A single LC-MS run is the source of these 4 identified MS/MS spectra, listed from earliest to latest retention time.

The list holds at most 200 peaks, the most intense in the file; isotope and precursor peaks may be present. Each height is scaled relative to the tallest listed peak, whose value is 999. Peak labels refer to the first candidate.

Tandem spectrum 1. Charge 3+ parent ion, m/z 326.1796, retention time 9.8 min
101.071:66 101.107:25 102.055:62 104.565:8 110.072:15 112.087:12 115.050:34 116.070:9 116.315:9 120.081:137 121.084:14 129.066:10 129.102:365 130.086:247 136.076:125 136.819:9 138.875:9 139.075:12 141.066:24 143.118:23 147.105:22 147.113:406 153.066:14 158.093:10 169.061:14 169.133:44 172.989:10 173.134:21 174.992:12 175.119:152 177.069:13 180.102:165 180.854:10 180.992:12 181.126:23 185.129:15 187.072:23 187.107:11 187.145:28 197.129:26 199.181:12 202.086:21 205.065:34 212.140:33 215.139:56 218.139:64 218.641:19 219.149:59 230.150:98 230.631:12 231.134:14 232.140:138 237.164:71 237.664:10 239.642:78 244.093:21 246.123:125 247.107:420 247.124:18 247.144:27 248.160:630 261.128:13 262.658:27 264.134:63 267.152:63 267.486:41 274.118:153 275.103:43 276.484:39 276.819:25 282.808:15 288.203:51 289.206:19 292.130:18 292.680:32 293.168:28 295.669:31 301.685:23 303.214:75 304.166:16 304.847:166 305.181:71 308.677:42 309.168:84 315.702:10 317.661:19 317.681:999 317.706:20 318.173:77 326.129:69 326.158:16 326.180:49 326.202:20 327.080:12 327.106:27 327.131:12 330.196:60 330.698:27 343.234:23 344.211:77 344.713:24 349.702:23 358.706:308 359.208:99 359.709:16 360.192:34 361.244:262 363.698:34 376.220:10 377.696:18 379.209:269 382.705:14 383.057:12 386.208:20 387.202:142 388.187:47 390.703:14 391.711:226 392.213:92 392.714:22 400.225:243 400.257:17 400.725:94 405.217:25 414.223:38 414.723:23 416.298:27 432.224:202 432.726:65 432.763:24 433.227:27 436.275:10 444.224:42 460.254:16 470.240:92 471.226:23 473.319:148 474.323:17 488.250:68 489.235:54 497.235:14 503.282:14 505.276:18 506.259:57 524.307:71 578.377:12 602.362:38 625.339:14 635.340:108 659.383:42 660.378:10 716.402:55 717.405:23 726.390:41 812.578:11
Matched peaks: 175.119 y1 +R, 303.214 y2 +K, 416.298 y3 +L, 473.319 y4 +G, 237.164 y4(2+), 602.362 y5 +E, 301.685 y5(2+), 659.383 y6 +G, 330.196 y6(2+), 716.402 y7 +G, 358.706 y7(2+), 432.224 y8(2+) +M[+15.9949], 261.128 b2 +LM[+15.9949], 158.093 y1-NH3, 292.680 y5-H2O(2+), 293.168 y5-NH3(2+), 349.702 y7-H2O(2+), 400.225 y8-CH4SO(2+), 197.129 b2-CH4SO, 497.235 b6-CH4SO, 304.847 precursor-CH4SO(3+), 326.180 precursor(3+), 101.107 K immonium, 102.055 E immonium, 112.087 R-NH3 immonium, 237.664 y4(2+) isotope, 305.181 precursor-CH4SO(3+) isotope, 330.698 y6(2+) isotope, 359.208 y7(2+) isotope, 359.709 y7(2+) 2nd isotope, 400.725 y8-CH4SO(2+) isotope, 432.726 y8(2+) isotope, 433.227 y8(2+) 2nd isotope, 474.323 y4 isotope, 717.405 y7 isotope
Candidates:
* LM[+15.9949]GGEGLKR, probable, 90%

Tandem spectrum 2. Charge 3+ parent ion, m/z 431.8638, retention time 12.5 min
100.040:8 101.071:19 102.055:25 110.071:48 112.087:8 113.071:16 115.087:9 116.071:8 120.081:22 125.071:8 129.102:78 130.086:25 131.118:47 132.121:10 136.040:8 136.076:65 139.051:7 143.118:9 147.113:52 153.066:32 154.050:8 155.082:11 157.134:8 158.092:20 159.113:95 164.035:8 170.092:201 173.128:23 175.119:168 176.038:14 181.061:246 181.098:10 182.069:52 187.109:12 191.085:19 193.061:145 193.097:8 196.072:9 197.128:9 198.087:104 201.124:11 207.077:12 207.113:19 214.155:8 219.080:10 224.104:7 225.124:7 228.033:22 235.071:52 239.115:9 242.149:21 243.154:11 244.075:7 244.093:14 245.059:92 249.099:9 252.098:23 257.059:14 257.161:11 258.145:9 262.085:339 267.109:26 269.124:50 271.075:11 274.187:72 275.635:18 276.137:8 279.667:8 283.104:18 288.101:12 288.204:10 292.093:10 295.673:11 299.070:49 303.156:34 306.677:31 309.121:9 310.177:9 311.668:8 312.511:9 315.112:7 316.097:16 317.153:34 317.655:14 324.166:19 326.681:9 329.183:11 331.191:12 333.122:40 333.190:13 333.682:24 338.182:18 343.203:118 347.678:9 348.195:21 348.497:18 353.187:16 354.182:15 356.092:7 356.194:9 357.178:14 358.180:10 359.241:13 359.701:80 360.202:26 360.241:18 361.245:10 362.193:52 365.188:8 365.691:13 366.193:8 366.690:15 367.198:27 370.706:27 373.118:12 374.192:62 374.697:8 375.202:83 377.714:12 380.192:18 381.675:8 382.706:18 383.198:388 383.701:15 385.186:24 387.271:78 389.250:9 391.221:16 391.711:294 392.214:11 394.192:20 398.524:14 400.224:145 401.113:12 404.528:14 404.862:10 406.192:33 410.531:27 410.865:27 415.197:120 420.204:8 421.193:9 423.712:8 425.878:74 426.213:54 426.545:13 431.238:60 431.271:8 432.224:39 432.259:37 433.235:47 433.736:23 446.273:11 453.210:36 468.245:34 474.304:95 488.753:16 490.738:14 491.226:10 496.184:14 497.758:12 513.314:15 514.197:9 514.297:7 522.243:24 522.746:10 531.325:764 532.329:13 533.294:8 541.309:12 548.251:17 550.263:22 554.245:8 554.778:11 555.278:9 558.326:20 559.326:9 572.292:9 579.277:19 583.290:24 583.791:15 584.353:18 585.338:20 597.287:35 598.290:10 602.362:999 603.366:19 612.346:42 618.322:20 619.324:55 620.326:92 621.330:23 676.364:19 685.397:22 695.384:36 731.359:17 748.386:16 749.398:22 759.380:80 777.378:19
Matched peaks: 147.113 y1 +K, 310.177 y2 +Y, 367.198 y3 +G, 468.245 y4 +T, 597.287 y5 +E, 421.193 y7(2+) +PM[+15.9949], 554.245 y9(2+) +HE, 187.109 b2 +SV, 324.166 b3 +H, 453.210 b4 +E, 550.263 b5 +P, 275.635 b5(2+), 129.102 y1-H2O, 130.086 y1-NH3, 579.277 y5-H2O, 777.378 y7-CH4SO, 522.243 y9-CH4SO(2+), 159.113 a2, 410.531 precursor-CH4SO(3+), 102.055 E immonium, 110.071 H immonium, 136.076 Y immonium, 276.137 b5(2+) isotope, 410.865 precursor-CH4SO(3+) isotope, 522.746 y9-CH4SO(2+) isotope, 598.290 y5 isotope
Candidates:
* SVHEPM[+15.9949]ETGYK, probable, 90%

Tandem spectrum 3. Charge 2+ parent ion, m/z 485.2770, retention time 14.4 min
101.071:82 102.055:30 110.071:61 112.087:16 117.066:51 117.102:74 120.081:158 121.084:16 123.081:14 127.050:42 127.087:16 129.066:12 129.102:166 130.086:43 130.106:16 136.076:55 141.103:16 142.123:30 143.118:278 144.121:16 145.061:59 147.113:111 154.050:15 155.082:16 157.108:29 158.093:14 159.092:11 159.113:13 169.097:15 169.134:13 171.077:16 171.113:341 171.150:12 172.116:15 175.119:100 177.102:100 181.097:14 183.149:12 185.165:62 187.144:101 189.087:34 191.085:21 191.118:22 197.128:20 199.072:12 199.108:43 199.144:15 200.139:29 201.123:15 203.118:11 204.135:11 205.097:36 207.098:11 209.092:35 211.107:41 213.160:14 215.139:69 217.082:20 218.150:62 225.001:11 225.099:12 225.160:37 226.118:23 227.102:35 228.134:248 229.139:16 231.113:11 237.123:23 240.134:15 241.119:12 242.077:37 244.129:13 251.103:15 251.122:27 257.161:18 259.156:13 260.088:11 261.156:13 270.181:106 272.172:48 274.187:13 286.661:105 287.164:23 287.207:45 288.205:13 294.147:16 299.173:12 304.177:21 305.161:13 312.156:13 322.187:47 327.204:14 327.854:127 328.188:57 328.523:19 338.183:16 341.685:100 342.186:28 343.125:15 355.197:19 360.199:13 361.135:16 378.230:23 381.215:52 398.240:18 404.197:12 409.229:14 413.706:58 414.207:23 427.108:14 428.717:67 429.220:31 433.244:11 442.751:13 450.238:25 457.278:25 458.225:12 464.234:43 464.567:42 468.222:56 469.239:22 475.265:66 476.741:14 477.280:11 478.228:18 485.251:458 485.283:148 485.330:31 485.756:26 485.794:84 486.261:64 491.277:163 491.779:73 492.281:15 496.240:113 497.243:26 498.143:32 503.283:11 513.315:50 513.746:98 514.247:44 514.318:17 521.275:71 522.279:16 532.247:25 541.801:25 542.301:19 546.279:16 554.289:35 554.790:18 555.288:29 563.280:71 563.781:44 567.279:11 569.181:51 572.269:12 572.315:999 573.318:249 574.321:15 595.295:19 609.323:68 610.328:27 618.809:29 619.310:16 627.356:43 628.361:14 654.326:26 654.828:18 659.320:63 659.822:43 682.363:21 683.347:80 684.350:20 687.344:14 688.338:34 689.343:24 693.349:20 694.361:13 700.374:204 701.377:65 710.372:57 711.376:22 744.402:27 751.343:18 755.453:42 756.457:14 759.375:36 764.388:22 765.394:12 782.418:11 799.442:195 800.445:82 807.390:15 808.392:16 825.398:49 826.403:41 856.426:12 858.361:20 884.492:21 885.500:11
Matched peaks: 175.119 y1 +R, 274.187 y2 +V, 475.265 y5 +GGS, 572.315 y6 +P, 286.661 y6(2+), 700.374 y7 +Q, 799.442 y8 +V, 171.113 b2 +AV, 270.181 b3 +V, 398.240 b4 +Q, 157.108 y1-H2O, 158.093 y1-NH3, 257.161 y2-NH3, 682.363 y7-H2O, 683.347 y7-NH3, 341.685 y7-H2O(2+), 782.418 y8-NH3, 381.215 b4-NH3, 477.280 b5-H2O, 143.118 a2, 226.118 internal-GSV-H2O, 244.129 internal-GSV, 327.204 internal-VVQ, 101.071 Q immonium, 112.087 R-NH3 immonium, 144.121 a2 isotope, 172.116 b2 isotope, 287.164 y6(2+) isotope, 342.186 y7-H2O(2+) isotope, 573.318 y6 isotope, 574.321 y6 2nd isotope, 684.350 y7-NH3 isotope, 701.377 y7 isotope, 800.445 y8 isotope
Candidates:
* AVVQPGGSVR, confident, 98%

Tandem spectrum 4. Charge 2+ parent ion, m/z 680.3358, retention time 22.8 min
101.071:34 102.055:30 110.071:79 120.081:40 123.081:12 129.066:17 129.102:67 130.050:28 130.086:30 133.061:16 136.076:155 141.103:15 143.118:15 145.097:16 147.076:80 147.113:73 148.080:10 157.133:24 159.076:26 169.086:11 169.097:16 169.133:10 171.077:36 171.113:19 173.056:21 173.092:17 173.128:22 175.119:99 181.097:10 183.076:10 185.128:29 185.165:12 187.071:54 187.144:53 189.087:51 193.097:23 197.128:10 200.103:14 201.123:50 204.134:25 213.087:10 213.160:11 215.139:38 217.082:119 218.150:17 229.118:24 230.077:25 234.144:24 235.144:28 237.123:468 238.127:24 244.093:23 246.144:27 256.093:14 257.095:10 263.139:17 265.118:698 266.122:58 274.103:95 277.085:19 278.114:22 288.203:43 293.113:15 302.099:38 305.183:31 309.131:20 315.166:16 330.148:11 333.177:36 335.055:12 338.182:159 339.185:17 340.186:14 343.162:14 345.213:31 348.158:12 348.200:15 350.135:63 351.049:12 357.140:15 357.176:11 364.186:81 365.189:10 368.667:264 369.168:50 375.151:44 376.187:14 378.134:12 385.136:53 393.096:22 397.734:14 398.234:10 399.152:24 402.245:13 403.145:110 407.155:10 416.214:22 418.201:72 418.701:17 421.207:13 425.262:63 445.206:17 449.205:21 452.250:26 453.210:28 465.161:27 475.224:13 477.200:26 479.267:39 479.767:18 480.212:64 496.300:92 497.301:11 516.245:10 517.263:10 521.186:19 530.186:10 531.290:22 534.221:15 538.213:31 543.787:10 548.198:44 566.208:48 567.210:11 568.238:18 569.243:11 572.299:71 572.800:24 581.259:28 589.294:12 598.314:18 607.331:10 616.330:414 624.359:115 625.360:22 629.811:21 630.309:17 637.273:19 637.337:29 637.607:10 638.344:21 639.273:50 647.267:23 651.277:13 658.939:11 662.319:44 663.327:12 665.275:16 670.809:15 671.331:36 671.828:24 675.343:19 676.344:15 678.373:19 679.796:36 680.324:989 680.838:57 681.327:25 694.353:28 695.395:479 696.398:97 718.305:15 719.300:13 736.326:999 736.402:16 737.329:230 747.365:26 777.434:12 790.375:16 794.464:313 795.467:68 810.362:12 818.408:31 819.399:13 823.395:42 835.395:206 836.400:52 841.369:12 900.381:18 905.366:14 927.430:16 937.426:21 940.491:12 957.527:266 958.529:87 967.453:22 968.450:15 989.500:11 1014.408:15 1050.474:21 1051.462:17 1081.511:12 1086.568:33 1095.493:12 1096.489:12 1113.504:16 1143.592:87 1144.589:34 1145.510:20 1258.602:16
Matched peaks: 175.119 y1 +R, 288.203 y2 +L, 425.262 y3 +H, 496.300 y4 +A, 624.359 y5 +Q, 695.395 y6 +A, 348.200 y6(2+), 794.464 y7 +V, 397.734 y7(2+), 957.527 y8 +Y, 479.267 y8(2+), 1086.568 y9 +E, 543.787 y9(2+), 1143.592 y10 +G, 572.299 y10(2+), 629.811 y11(2+) +D, 217.082 b2 +TD, 274.103 b3 +G, 403.145 b4 +E, 566.208 b5 +Y, 665.275 b6 +V, 607.331 y5-NH3, 678.373 y6-NH3, 777.434 y7-NH3, 940.491 y8-NH3, 256.093 b3-H2O, 385.136 b4-H2O, 548.198 b5-H2O, 647.267 b6-H2O, 718.305 b7-H2O, 189.087 a2, 375.151 a4, 538.213 a5, 671.331 precursor-H2O(2+), 143.118 internal-VA-CO, 159.076 internal-GE-CO, 171.113 internal-VA, 173.056 internal-DG, 187.071 internal-GE, 200.103 internal-AQ, 235.144 internal-YV-CO, 263.139 internal-YV, 265.118 internal-EY-CO, 293.113 internal-EY, 302.099 internal-DGE, 350.135 internal-GEY, 449.205 internal-GEYV, 465.161 internal-DGEY, 101.071 Q immonium, 102.055 E immonium, 110.071 H immonium, 136.076 Y immonium, 266.122 internal-EY-CO isotope, 398.234 y7(2+) isotope, 479.767 y8(2+) isotope, 497.301 y4 isotope, 567.210 b5 isotope, 572.800 y10(2+) isotope, 625.360 y5 isotope, 630.309 y11(2+) isotope, 671.828 precursor-H2O(2+) isotope, 696.398 y6 isotope, 795.467 y7 isotope, 958.529 y8 isotope, 1144.589 y10 isotope
Candidates:
* TDGEYVAQAHLR, confident, 99%

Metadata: Protease: trypsin. Fragmentation by HCD; spectra measured on Orbitrap Exploris 480.